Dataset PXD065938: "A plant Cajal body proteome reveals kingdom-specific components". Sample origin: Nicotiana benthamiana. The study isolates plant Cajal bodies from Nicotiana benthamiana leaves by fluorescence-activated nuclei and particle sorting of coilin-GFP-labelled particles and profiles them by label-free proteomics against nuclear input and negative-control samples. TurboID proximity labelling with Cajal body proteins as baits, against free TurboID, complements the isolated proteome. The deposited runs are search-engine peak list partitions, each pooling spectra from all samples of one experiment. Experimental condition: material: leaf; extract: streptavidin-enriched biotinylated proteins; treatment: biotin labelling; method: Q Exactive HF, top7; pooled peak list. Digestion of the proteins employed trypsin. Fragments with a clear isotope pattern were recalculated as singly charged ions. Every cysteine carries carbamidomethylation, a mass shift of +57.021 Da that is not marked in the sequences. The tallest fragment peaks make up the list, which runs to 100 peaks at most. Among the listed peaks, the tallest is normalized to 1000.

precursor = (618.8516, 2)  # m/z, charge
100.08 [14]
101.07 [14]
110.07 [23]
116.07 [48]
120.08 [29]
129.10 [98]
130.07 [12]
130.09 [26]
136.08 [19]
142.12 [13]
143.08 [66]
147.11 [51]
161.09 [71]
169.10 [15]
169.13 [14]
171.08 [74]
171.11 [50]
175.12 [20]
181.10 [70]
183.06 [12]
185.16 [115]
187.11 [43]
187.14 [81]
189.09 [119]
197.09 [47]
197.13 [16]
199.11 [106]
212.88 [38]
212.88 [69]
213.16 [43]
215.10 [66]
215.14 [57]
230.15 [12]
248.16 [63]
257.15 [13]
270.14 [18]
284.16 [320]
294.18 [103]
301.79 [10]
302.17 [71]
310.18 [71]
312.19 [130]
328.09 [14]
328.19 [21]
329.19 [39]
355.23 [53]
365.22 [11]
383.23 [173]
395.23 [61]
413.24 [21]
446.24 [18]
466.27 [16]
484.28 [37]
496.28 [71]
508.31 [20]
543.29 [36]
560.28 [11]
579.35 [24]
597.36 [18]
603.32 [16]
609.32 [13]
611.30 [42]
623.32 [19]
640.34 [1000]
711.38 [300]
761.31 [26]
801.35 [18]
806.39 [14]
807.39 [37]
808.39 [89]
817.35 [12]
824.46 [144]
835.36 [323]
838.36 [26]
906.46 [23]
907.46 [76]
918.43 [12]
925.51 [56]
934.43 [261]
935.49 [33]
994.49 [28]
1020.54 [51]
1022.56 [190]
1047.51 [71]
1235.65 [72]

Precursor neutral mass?
M = (m/z − 1.00728) × 2 = 1235.689 Da.

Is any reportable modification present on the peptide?
No, nothing to report.

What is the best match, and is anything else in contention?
{"ITPTLAPPPSSR": "high, 99%"}

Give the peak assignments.
- y1 +R, 175.12
- y4 +PSS, 446.24
- y5 +P, 543.29
- y6 +P, 640.34
- y7 +A, 711.38
- y8 +L, 824.46
- y9 +T, 925.51
- y10 +P, 1022.56
- b2 +IT, 215.14
- b3 +P, 312.19
- b4 +T, 413.24
- b6 +LA, 597.36
- y6-NH3, 623.32
- b2-H2O, 197.13
- b3-H2O, 294.18
- b4-H2O, 395.23
- b5-H2O, 508.31
- b6-H2O, 579.35
- a2, 187.14
- internal-PTLA, 383.23